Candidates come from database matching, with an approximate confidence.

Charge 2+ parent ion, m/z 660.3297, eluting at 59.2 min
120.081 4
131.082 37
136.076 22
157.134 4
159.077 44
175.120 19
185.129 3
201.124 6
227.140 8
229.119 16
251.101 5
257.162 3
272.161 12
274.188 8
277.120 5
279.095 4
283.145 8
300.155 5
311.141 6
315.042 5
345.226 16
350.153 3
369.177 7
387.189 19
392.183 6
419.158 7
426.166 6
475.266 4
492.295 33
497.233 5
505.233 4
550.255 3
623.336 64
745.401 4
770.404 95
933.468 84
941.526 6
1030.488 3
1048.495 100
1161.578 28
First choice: SALDYFMFAVR
Conf.: almost certain
Modified residues: none
Formula: C62H90N14O16S
Precursor error: +5.2 ppm
Intensity explained: 93%
Protein match: Opioid growth factor receptor (OGFR, Q9NZT2)
Location: 252-262
Protein's organism: Homo sapiens
Neutral mass: 1318.645 Da
Peak identities: [(120.08, "immonium F"), (131.08, "a2"), (136.08, "immonium Y"), (157.13, "internal-AL-CO"), (159.08, "b2"), (175.12, "y1"), (185.13, "internal-AL"), (201.12, "internal-LD-CO"), (229.12, "internal-LD"), (257.16, "y2-NH3"), (272.16, "b3"), (274.19, "y2"), (283.15, "internal-YF-CO"), (300.16, "internal-ALD"), (311.14, "internal-YF"), (345.23, "y3"), (350.15, "internal-MFA"), (369.18, "b4-H2O"), (387.19, "b4"), (392.18, "internal-LDY"), (426.17, "internal-DYF"), (475.27, "y4-NH3"), (492.30, "y4"), (550.26, "b5"), (623.34, "y5"), (770.40, "y6"), (933.47, "y7"), (1030.49, "y8-H2O"), (1048.50, "y8"), (1161.58, "y9")]

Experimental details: organism=Homo sapiens. Ion dissociation was performed by HCD.